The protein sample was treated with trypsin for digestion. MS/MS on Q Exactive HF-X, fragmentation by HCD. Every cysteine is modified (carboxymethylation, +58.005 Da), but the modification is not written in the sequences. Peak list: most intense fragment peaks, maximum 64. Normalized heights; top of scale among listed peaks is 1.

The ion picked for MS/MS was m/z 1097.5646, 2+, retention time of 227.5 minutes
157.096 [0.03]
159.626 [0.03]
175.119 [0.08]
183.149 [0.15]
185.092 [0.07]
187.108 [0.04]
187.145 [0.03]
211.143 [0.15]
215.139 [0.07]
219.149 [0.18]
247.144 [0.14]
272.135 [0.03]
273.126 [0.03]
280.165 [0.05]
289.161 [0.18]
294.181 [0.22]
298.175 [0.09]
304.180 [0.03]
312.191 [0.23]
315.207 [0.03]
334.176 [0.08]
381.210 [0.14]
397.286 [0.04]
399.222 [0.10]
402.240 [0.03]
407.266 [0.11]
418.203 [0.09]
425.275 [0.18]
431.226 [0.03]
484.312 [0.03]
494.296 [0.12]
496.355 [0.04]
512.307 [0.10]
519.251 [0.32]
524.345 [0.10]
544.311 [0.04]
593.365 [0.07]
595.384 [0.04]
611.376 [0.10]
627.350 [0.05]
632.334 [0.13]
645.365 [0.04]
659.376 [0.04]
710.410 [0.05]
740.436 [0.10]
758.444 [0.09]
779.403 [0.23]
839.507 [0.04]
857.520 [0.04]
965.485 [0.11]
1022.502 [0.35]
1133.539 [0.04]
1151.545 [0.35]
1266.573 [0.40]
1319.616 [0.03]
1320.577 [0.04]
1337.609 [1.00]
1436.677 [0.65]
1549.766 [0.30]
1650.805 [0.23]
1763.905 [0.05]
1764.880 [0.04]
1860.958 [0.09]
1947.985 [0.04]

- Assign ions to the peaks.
  int SP-CO = 157.096 | y1 = 175.119 | int PL-CO = 183.149 | int SP = 185.092 | int VS = 187.108 | int LT-CO = 187.145 | int PL = 211.143 | int LT = 215.139 | a2 = 219.149 | b2 = 247.144 | y2-NH3 = 272.135 | int SPL-H2O = 280.165 | y2 = 289.161 | int PLT-H2O = 294.181 | int SPL = 298.175 | int PLT = 312.191 | b3 = 334.176 | int SPLT = 399.222 | y3 = 418.203 | int PLTL = 425.275 | b4 = 431.226 | y4 = 519.251 | int PLTLV = 524.345 | b5 = 544.311 | int PLTLVA = 595.384 | b6-H2O = 627.350 | y5 = 632.334 | b6 = 645.365 | b7-H2O = 740.436 | b7 = 758.444 | y6 = 779.403 | b8-H2O = 839.507 | b8 = 857.520 | y7 = 965.485 | y8 = 1022.502 | y9-H2O = 1133.539 | y9 = 1151.545 | y10 = 1266.573 | y11-NH3 = 1320.577 | y11 = 1337.609 | y12 = 1436.677 | y13 = 1549.766 | y14 = 1650.805 | y15 = 1763.905 | y16 = 1860.958 | y17 = 1947.985

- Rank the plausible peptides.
  FVSPLTLVADEGWFITENR
How sure: 99%
Close rivals: none

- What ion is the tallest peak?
  For m/z 1337.609, the assignment is y11: the last 11 residues (ADEGWFITENR), charge 1+.

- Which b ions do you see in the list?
  b2, b3, b4, b5, b6, b7 and b8.

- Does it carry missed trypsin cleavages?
  Zero.